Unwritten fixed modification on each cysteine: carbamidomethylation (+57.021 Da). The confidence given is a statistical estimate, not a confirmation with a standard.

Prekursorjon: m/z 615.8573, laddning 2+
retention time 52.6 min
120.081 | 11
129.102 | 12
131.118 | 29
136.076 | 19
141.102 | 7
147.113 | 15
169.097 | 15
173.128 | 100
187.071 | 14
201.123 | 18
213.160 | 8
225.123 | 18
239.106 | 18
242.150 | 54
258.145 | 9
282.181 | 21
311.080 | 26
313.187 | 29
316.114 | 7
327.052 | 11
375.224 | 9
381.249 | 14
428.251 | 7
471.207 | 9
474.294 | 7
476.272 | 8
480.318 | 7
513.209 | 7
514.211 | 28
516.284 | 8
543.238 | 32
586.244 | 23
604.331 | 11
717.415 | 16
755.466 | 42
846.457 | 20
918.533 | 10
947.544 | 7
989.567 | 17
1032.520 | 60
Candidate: LQAYPALVVEK, probability 0.99
Modifications: none
Molecular formula: C58H95N13O16
Precursor mass error: -1.6 ppm
Intensity explained: 36%
Backbone bonds with an ion: 6 of 10
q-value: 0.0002
From protein: DNA-dependent protein kinase catalytic subunit (PRKDC, P78527)
Location: 3439-3449
Protein's organism: Homo sapiens
Observed mass: 1229.700 Da
Specificity: one end was not made by the enzyme
Stretches of unproven order: L1-Q2, P5-L7, V9-E10
Ion assignments: 129.10 = y1-H2O+; 136.08 = immonium Y; 147.11 = y1+; 225.12 = b2-NH3+; 242.15 = b2+; 258.15 = y2-H2O+; 282.18 = internal PAL; 313.19 = b3+; 375.22 = y3+; 381.25 = internal PALV; 474.29 = y4+; 480.32 = internal PALVV; 755.47 = y7+; 918.53 = y8+; 989.57 = y9+

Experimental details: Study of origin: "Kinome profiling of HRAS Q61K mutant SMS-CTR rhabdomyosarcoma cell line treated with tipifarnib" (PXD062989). In terms of species, the sample is from Homo sapiens. Cell lysates (1 mg protein) enriched on multiplexed kinase inhibitor beads, eluted, reduced/alkylated, trypsin digested, C18 desalted; 120-min nanoLC gradient on 25 cm EASY-Spray C18, Orbitrap Exploris 480 DDA HCD. Sample conditions: strain: SMS-CTR; material: rhabdomyosarcoma cell line; genotype: HRAS Q61K mutant; extract: multiplexed kinase inhibitor bead enrichment. The digest was prepared with trypsin. For these spectra the fragmentation method was HCD.